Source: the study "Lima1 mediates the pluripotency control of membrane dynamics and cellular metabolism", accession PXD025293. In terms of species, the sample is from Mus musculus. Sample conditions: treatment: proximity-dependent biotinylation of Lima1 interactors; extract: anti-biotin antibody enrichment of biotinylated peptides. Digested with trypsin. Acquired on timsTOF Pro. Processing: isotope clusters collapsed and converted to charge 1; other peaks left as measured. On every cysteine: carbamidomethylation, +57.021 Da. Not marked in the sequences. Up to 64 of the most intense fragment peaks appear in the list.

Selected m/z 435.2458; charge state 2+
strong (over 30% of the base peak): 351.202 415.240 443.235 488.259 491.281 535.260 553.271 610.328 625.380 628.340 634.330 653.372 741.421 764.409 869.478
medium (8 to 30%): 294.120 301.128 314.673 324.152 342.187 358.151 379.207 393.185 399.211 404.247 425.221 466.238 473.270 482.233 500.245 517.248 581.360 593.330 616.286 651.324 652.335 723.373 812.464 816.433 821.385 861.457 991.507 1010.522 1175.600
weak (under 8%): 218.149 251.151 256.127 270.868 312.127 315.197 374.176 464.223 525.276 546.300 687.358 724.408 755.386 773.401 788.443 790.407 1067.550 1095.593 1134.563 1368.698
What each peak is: 218.149 y2; 404.247 y4; 491.281 y5; 628.340 y6; 314.673 y6++; 741.421 y7; 812.464 y8; 379.207 b4; 466.238 b5; 553.271 b6; 652.335 b7; 723.373 b8; 473.270 y5-H2O; 610.328 y6-H2O; 535.260 b6-H2O; 634.330 b7-H2O; 525.276 a6; 869.478 p; 294.120 internal-HSS-H2O; 312.127 internal-HSS
Sequence: GAIHSSVAK (0.99)
Chemical formula: C37H64N12O12 | Backbone bonds with an ion: 8 of 8 | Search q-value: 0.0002 | From protein: ATP synthase F(1) complex subunit gamma, mitochondrial (Atp5f1c, Q91VR2)